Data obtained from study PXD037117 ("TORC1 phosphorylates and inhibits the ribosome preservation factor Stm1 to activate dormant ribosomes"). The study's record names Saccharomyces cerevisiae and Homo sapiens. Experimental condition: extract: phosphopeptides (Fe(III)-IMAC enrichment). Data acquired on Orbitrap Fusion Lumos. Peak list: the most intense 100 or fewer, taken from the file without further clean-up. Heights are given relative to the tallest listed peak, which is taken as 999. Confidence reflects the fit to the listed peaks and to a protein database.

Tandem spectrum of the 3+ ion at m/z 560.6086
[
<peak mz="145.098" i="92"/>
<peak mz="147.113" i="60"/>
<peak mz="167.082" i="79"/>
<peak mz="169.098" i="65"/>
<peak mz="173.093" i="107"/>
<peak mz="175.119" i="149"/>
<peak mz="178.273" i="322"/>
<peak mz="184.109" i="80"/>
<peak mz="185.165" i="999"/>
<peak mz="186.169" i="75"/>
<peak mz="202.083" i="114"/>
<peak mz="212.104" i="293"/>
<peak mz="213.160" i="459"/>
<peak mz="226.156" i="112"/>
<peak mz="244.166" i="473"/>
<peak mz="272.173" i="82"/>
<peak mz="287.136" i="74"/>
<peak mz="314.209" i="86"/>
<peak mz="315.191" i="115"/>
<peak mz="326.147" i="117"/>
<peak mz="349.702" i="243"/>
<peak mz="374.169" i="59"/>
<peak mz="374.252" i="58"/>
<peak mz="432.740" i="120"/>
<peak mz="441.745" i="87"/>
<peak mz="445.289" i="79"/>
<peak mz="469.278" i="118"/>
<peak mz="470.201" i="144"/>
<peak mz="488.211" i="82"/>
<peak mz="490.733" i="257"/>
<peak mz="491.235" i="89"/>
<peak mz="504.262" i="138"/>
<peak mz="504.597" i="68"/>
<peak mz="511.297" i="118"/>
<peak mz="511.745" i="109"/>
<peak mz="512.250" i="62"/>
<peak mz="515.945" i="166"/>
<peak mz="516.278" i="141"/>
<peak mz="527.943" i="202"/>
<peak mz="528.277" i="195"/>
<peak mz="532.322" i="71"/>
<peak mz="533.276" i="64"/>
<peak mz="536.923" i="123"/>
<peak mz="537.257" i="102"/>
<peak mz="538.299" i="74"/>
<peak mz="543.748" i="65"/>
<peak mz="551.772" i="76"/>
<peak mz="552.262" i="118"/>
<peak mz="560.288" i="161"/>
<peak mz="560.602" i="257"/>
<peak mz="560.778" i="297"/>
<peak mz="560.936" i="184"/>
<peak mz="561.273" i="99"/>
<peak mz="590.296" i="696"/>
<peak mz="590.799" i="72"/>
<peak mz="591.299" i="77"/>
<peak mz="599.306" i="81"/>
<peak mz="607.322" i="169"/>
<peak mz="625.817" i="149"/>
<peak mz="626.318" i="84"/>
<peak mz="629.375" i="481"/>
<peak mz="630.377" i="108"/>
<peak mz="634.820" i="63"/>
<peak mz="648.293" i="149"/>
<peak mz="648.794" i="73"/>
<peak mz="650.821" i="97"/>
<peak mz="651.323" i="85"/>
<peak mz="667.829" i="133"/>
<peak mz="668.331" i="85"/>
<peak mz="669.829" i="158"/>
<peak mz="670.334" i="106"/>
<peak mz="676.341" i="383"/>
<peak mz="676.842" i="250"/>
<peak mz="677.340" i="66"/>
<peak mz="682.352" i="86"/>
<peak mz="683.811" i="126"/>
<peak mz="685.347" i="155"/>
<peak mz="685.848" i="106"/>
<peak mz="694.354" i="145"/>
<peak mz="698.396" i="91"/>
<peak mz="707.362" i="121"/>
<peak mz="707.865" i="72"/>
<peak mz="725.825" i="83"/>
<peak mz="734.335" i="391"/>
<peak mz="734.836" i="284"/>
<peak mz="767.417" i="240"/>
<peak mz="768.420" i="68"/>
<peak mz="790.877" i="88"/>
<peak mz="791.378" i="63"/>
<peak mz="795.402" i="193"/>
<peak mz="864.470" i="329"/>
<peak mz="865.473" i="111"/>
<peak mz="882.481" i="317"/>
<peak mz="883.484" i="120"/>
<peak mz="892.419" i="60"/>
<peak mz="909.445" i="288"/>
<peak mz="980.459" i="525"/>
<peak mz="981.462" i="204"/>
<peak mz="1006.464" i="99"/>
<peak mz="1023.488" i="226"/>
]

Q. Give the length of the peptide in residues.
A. Its length is 16 residues.

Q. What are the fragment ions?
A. 175.119 (y(1)); 374.252 (y(3)); 445.289 (y(4)); 532.322 (y(5)); 629.375 (y(6)); 315.191 (y(6)++); 980.459 (y(9)); 490.733 (y(9)++); 648.293 (y(12)++); 683.811 (y(13)++); 734.335 (y(14)++); 790.877 (y(15)++); 213.160 (b(2)); 314.209 (b(3)); 698.396 (y(7)-H3PO4); 349.702 (y(7)-H3PO4++); 882.481 (y(9)-H3PO4); 441.745 (y(9)-H3PO4++); 599.306 (y(12)-H3PO4++); 634.820 (y(13)-H3PO4++); 685.347 (y(14)-H3PO4++); 725.825 (y(14)-NH3++); 682.352 (b(7)-H2O); 185.165 (a(2)); 560.602 (precursor+++); 145.098 (int TA-CO); 173.093 (int TA); 184.109 (int NP-CO); 202.083 (int NS); 212.104 (int NP); 287.136 (int TAN); 374.169 (int TANS); 186.169 (a(2) M+1); 491.235 (y(9)++ M+1); 560.936 (precursor+++ M+1); 561.273 (precursor+++ M+2); 630.377 (y(6) M+1); 648.794 (y(12)++ M+1); 685.848 (y(14)-H3PO4++ M+1); 734.836 (y(14)++ M+1); 791.378 (y(15)++ M+1); 883.484 (y(9)-H3PO4 M+1); 981.462 (y(9) M+1)

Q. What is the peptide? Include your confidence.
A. VLTANSNPSS[Phospho]PSAAKR [high, 99%]